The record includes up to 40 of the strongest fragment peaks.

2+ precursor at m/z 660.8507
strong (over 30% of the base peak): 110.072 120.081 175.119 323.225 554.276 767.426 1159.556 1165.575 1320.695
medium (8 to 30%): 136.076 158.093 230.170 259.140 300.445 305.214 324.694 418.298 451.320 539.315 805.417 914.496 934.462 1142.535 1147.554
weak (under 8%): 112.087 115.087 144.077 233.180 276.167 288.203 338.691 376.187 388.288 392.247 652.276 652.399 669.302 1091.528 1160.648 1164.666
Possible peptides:
* [TMTpro]-SFIDFMTR (confident)
Modified residues: a TMTpro tag on the N-terminus
Elemental formula: C54[13C]7H94N12[15N]2O16S
Mass error: -0.0 ppm
Matched intensity: 46%
Backbone bonds with an ion: 7 of 7
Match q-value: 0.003
Protein match: Alpha-actinin-2 (ACTN2, P35609)
Location: 813-820
Neutral mass: 1319.687 Da
Specificity: one end was not made by the enzyme
Fragment assignments: 175.119 [y1 +R]; 276.167 [y2 +T]; 554.276 [y4 +FM]; 669.302 [y5 +D]; 392.247 [b1 +[TMTpro]-S]; 539.315 [b2 +F]; 652.399 [b3 +I]; 767.426 [b4 +D]; 914.496 [b5 +F]; 158.093 [y1-NH3]; 259.140 [y2-NH3]; 652.276 [y5-NH3]; 1320.695 [precursor]; 376.187 [int FID]; 112.087 [immonium R-NH3]; 120.081 [immonium F]; 305.214 [cleaved tag]

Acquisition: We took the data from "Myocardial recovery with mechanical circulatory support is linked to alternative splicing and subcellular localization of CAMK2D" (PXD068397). The specimen is from Homo sapiens. Protease used: trypsin. The experiment used Q Exactive HF-X as its mass spectrometer. The peak lists were processed by MaxQuant, which moves fragments of known charge to their 1+ m/z.